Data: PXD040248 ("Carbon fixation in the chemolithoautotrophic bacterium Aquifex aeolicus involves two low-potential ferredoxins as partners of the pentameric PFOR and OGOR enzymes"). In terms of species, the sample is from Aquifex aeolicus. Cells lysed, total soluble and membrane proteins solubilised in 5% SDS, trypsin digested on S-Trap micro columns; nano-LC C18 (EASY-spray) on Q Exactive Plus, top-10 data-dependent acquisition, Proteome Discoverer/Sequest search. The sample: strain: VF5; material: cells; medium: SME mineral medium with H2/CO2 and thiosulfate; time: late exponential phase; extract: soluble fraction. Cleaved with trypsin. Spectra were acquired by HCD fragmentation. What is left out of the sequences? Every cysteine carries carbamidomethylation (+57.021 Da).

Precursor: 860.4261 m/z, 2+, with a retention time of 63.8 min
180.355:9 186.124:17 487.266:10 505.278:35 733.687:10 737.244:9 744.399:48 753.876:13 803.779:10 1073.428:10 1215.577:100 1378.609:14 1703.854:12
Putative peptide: NVKYPMGADPTGQVSR (prob. 60%)
Ion assignments:
1215.58,y(12)
744.40,y(7)
505.28,b(4)
186.12,a(2)
753.88,y(14)^2+
487.27,b(4)-18